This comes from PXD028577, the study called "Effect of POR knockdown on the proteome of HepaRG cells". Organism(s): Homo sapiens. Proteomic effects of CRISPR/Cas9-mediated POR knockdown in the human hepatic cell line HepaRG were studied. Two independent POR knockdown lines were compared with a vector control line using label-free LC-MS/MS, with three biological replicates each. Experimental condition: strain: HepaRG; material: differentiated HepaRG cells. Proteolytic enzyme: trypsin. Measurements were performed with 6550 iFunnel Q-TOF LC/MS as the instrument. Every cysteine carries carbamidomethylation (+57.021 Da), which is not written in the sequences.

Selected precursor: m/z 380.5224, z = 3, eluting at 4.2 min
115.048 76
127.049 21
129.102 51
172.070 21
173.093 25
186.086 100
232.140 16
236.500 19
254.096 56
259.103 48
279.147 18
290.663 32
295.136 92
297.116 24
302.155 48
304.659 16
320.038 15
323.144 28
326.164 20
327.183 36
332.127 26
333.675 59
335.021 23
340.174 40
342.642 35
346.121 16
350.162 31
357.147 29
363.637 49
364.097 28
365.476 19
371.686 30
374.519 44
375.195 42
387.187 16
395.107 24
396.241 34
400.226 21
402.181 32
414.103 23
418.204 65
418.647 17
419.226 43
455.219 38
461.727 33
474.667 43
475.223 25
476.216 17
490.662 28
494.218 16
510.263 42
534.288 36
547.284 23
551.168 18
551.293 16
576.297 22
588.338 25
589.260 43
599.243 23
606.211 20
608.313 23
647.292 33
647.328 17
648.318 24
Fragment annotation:
| m/z | ion |
|---|---|
| 232.140 | y2 +GR |
| 418.204 | y4 +GE |
| 475.223 | y5 +G |
| 589.260 | y7 +GG |
| 295.136 | y7++ |
| 551.293 | b6 |
| 608.313 | b7 +G |
| 304.659 | b7++ |
| 350.162 | y9-H2O++ |
| 647.328 | b8-H2O |
| 374.519 | prec-H2O+++ |
Top candidate: HSVVAGGGGGEGR [fairly high]
Formula: C45H74N18O17
Explained intensity: 19%
Backbone bonds with an ion: 5 of 12
From protein: La-related protein 1 (LARP1, Q6PKG0)
Residues whose order the peaks leave open: H1-G6, G10-E11, G12-R13